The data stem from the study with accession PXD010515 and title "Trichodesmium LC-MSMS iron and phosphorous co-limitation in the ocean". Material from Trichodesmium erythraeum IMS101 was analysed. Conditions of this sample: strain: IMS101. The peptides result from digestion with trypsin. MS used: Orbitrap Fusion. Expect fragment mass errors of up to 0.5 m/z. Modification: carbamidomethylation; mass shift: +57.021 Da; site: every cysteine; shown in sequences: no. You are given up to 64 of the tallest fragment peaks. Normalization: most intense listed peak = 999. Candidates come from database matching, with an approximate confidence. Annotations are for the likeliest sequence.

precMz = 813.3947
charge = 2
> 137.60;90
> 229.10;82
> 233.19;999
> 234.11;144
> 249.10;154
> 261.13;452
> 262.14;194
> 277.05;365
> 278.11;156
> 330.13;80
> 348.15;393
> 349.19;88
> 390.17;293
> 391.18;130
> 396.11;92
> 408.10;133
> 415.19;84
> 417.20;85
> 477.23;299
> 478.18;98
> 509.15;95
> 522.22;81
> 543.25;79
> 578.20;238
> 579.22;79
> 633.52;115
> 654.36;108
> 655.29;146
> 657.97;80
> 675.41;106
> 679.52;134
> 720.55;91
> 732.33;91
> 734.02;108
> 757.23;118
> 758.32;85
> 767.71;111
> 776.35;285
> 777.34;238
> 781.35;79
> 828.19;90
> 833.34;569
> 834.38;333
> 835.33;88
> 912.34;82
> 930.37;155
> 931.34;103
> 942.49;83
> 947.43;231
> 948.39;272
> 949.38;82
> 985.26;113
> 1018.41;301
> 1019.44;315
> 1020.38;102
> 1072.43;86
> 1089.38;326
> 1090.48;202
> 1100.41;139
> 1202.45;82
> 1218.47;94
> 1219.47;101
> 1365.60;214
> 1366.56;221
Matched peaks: a2 (233.19), b2 (261.13), y2 (262.14), y4 or b3-18 (390.17), b3 or y9-18^2+ (408.10), y9^2+ (417.20), y5 (477.23), y5 13C (478.18), a4 (509.15), y6 (578.20), y6 13C (579.22), y8 or b7-17 (776.35), y9 (833.34), y9 13C (834.38), b9-17 or y10-17 (930.37), y10 or b9 (947.43), y11 (1018.41), y12-17 (1072.43), y12 (1089.38), y12 13C (1090.48), y13 or b12-18 (1218.47), b12-17 (1219.47), y14 (1365.60), y14 13C (1366.56)
Peptide call: FIFEAANGPTTSGADK
Conf.: firm, 99%
Error: +1.0 ppm
Measured neutral mass: 1624.775 Da